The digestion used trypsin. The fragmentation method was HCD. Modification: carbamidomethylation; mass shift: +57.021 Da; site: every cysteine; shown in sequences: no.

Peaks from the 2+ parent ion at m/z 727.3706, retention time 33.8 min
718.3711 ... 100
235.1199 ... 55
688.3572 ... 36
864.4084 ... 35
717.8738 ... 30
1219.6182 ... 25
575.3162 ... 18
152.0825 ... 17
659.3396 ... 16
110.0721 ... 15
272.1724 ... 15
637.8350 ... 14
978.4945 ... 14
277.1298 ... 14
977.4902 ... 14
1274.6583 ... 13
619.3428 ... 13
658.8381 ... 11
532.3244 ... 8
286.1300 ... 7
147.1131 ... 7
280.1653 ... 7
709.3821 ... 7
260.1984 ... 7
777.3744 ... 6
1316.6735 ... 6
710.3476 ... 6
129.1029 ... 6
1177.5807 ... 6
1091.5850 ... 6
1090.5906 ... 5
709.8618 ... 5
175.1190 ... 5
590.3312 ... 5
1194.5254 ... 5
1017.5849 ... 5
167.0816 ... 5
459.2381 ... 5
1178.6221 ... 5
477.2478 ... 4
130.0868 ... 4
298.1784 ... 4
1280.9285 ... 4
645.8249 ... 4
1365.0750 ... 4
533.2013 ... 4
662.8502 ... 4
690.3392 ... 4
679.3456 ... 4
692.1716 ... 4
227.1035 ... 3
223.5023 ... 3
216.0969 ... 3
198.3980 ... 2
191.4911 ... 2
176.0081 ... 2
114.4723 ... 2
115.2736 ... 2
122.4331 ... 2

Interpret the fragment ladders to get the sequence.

Precursor: m/z 727.3706; charge: 2+; neutral mass: 1452.727 Da.

y series, reading in from the C-terminus, initial value water plus a proton (19.018):
y1 147.1131: +128.0953 = K
y2 260.1984: +113.0853 = L/I
y ion 575.3162: +315.1178 = a gap that may be E + W (this step gives no order)
y ion 690.3392: +115.0230 = D
y ion 777.3744: +87.0352 = S
y ion 864.4084: +87.0340 = S
y ion 977.4902: +113.0818 = L/I
y ion 1274.6583: +297.1681 = a gap of unknown composition
Delta mass, final y ion to intact peptide (MH+): 179.08 = H with the terminal +42.01

In the b series, reading runs from the N-terminus and begins at a proton (1.007):
b2 277.1298: +276.1225 = a gap that may be E + F (this step gives no order)
b4 477.2478: +200.1180 = a gap that may be L/I + S, or T + V (this step gives no order)
b5 590.3312: +113.0834 = L/I

Given the precursor mass, the b ion at 277.1298 and the y ion at 1274.6583 break bonds that are 97.05 apart: P

These steps get as far as [+42.0106]-HP<200.1180>LSSD<315.1178>LK, leaving the gaps open. Any L could be I.

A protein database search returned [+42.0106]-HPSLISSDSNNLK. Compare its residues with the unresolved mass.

The gap of 200.1180 is SL, calculated 200.116.
The gap of 315.1178 is SNN, calculated 315.118.
Calculated mass 1452.721 Da; observed 1452.727 Da.

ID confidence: almost certain, 99%
Fragment annotation: 110.0721 [H immonium]; 129.1029 [y1-H2O+]; 130.0868 [y1-NH3+]; 147.1131 [y1+]; 152.0825 [a1+]; 260.1984 [y2+]; 277.1298 [b2+]; 280.1653 [internal PSL-H2O]; 298.1784 [internal PSL]; 459.2381 [b4-H2O+]; 477.2478 [b4+]; 575.3162 [y5+]; 590.3312 [b5+]; 637.8350 [y12++]; 690.3392 [y6+]; 718.3711 [precursor-H2O++]; 777.3744 [y7+]; 864.4084 [y8+]; 977.4902 [y9+]; 978.4945 [y9+ isotope]; 1274.6583 [y12+]